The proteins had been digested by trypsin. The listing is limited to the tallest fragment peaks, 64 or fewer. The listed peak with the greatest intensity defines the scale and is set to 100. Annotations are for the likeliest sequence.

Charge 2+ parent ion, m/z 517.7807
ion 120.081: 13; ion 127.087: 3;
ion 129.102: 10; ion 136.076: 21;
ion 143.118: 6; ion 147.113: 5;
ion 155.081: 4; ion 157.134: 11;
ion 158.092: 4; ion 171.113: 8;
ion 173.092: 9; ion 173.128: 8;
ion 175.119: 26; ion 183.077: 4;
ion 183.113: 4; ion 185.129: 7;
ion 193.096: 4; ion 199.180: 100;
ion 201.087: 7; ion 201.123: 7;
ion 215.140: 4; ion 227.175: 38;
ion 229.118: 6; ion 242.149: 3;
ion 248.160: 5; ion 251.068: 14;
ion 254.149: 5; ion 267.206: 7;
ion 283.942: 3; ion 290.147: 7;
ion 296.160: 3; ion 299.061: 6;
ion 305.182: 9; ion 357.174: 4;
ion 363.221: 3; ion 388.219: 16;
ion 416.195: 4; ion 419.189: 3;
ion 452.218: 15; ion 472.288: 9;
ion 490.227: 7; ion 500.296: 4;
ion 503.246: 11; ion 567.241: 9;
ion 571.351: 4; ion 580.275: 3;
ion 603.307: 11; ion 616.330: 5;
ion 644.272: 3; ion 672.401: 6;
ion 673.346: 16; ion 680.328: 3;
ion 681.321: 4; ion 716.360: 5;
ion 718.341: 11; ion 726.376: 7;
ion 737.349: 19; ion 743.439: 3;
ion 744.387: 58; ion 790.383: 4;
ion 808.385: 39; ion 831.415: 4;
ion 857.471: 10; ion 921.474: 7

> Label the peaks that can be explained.
129.102: y1-H2O
147.113: y1
199.180: a2
227.175: b2
242.149: int LAG
248.160: y2
305.182: y3
388.219: y4-CH4SO
452.218: y4
503.246: y5-CH4SO
567.241: y5
616.330: y6-CH4SO
680.328: y6
737.349: y7
744.387: y8-CH4SO
790.383: y8-H2O
808.385: y8
857.471: y9-CH4SO
921.474: y9

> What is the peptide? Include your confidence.
ILAGLDM[Oxidation]GTK, almost certain, 99%

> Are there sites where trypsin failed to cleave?
None were missed.

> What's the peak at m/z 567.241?
m/z 567.241 is labelled y5, which refers to the last 5 residues (DMGTK), charge 1+.